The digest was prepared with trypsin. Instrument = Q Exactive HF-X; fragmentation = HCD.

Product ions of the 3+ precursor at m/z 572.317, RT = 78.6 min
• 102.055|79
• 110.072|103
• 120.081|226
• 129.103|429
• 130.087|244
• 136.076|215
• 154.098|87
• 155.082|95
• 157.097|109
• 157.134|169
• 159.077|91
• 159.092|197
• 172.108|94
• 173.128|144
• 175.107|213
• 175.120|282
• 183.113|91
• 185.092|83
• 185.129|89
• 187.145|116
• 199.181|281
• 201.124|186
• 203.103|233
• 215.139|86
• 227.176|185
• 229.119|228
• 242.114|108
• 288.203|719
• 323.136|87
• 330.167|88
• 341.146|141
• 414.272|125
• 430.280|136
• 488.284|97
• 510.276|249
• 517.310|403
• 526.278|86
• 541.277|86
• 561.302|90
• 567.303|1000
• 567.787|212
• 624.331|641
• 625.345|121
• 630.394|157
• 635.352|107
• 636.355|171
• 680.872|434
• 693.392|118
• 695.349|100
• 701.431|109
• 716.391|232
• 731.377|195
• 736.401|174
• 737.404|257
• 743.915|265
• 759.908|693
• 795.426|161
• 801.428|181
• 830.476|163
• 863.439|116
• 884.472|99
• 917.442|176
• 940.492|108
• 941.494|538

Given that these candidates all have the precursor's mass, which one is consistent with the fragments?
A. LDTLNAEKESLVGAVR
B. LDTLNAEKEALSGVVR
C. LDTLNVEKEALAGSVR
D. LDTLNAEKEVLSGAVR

Answer: B (LDTLNAEKEALSGVVR).

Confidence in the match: 0.99
Matched peaks: imm E = 102.055, y1 = 175.120, a2 = 201.124, b2 = 229.119, b3 = 330.167, y4 = 430.280, y5 = 517.310, y6 = 630.394, y13^2 = 693.392, y7 = 701.431, y14^2 = 743.915, y15^2 = 801.428, y8 = 830.476
Likely also present: TTGFTFVVDR (2+, m/z 571.80): b2 = 203.103, y4 = 488.284, y5 = 635.352, y6 = 736.401, y8 = 940.492